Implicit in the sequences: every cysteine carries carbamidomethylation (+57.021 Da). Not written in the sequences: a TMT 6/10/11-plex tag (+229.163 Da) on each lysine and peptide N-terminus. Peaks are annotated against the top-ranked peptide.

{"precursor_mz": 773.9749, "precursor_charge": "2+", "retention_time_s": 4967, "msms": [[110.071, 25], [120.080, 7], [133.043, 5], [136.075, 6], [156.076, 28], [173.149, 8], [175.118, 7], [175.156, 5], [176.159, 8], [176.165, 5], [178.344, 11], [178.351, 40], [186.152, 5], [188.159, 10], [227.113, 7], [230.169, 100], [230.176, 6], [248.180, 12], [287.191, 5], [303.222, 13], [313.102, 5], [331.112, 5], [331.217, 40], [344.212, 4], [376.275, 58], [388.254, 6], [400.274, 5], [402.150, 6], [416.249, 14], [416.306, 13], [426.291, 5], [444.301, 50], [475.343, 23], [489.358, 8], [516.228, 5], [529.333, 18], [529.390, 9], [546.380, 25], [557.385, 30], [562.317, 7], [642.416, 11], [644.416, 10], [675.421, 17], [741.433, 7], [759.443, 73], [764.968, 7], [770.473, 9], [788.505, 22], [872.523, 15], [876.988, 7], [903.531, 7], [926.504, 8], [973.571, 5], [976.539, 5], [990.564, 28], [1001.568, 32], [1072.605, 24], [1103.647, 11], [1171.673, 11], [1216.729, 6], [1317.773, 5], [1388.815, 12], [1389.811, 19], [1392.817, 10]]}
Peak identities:
* 230.169 = cleaved tag
* 303.222 = a1
* 331.217 = b1
* 376.275 = y1
* 416.306 = a2
* 426.291 = b2-H2O
* 444.301 = b2
* 475.343 = y2
* 529.390 = a3
* 546.380 = y3
* 557.385 = b3
* 644.416 = b4
* 675.421 = y4
* 741.433 = b5-H2O
* 759.443 = b5
* 764.968 = p-H2O++
* 788.505 = y5
* 872.523 = b6
* 903.531 = y6
* 973.571 = a7
* 990.564 = y7
* 1001.568 = b7
* 1072.605 = b8
* 1103.647 = y8
* 1171.673 = b9
* 1216.729 = y9
Peptide candidates:
* TLISDIEAVK (prob. 99%)
Monoisotopic mass: 1545.9384 Da
Share of listed intensity explained: 64%
Backbone bonds with an ion: 9 of 9
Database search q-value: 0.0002
Measured neutral mass: 1545.935 Da

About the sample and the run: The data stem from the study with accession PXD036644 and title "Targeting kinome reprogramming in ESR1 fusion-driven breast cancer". Species listed for the study: Homo sapiens and Mus musculus. Sample conditions: material: patient-derived xenograft tumor; clinical group: ER-positive breast cancer; fraction: 05. Enzyme: trypsin. Instrument: LTQ Orbitrap; fragmentation: HCD.